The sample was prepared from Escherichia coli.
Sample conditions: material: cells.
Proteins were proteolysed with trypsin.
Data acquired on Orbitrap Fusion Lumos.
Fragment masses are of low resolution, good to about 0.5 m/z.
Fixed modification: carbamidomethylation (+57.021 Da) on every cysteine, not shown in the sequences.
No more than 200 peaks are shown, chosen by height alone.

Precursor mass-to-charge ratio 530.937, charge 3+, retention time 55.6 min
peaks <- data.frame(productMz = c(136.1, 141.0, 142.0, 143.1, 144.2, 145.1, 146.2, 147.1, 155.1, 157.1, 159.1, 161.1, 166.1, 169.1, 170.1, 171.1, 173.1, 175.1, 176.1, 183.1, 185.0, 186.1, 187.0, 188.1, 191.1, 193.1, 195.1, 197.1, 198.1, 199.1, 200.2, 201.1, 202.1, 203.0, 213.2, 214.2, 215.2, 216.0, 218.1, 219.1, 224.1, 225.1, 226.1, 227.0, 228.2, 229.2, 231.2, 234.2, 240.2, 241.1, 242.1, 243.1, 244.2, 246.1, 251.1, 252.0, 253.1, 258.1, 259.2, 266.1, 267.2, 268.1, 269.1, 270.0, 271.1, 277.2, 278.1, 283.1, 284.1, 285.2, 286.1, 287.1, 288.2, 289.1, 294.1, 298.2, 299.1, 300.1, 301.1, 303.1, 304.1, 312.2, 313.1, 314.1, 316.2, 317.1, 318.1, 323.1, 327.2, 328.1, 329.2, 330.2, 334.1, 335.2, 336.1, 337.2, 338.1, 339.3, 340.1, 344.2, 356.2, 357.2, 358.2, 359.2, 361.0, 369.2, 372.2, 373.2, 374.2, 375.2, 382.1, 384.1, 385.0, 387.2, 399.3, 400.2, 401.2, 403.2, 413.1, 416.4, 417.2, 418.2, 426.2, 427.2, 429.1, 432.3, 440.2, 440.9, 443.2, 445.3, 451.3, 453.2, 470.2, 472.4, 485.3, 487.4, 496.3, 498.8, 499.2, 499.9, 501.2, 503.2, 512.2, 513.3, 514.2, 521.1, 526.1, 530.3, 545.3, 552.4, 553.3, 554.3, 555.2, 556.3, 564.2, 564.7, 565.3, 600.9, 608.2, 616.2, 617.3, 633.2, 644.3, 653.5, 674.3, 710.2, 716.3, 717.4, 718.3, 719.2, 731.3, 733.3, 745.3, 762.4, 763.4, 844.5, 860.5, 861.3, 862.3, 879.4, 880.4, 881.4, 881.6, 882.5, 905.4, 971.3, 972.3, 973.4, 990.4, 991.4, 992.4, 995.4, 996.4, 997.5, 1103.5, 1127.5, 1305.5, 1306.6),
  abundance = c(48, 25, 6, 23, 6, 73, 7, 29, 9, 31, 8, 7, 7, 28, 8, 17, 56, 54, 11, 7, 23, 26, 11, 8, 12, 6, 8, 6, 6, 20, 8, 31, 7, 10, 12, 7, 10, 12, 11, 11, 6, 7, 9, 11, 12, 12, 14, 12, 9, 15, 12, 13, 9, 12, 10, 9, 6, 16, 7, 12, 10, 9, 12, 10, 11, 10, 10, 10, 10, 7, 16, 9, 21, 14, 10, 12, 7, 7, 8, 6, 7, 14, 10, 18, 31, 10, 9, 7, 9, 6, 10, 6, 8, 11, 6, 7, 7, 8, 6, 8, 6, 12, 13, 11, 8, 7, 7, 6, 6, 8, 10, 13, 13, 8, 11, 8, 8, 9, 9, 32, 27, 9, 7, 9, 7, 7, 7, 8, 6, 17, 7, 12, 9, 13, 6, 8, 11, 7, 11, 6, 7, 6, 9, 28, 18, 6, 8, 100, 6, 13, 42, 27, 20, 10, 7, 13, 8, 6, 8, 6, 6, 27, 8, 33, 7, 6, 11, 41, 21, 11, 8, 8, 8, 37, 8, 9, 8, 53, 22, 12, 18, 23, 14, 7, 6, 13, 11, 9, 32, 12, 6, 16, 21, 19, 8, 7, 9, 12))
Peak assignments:
145.1	a2
173.1	b2
861.3	y7
762.4	y6
653.5	y11++
990.4	y8
147.1	y1
633.2	y5
862.3	y7 M+1
286.1	b3
258.1	a3
552.4	y9++
234.2	y2
991.4	y8 M+1
470.2	b5-H2O
1305.5	y11
155.1	b2-H2O
745.3	y13++ or y6-NH3
1103.5	y9
763.4	y6 M+1
Best hit: TAISDLEVENRESK (very high, 99%)
Calculated mass: 1589.7897 Da; Explained intensity: 18%; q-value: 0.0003; Taxon: Escherichia coli; Neutral mass: 1589.789 Da